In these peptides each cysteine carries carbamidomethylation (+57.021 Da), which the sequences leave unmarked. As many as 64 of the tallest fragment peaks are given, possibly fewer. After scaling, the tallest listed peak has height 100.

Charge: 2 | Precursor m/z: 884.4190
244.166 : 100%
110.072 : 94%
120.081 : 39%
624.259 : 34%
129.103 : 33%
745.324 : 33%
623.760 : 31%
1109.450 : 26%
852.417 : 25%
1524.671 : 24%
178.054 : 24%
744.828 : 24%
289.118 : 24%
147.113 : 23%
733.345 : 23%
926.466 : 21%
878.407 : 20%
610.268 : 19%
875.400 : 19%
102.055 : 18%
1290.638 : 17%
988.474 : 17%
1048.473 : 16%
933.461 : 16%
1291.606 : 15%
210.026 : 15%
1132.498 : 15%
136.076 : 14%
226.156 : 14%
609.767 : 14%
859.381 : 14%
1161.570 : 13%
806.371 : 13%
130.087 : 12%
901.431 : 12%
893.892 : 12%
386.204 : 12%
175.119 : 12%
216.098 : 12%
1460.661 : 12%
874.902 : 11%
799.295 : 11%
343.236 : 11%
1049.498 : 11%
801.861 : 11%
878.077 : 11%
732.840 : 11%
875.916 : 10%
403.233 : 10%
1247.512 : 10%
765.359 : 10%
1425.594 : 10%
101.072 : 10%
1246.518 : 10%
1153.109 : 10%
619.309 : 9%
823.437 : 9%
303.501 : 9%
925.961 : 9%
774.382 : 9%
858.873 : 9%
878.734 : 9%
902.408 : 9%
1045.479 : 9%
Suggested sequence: GVFSM[+15.9949]ELSHYEEVPK (99%)
Modifications: oxidation on M5
Share of listed intensity explained: 39%
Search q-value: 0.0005
Precursor neutral mass: 1766.823 Da
Peak identities:
mz,ion
147.11,y1
244.17,y2
343.24,y3
988.47,y8
732.84,y12^2
806.37,y13^2
1425.59,b12
1524.67,b13
130.09,y1-NH3
226.16,y2-H2O
129.10,a2
852.42,prec-CH4SO^2
102.06,imm(E)
110.07,imm(H)
120.08,imm(F)
136.08,imm(Y)

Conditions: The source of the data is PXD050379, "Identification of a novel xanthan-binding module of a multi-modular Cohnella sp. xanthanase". The sample was sourced from Cohnella sp. Enzyme used for proteolysis: trypsin. Instrument: Q Exactive HF, HCD.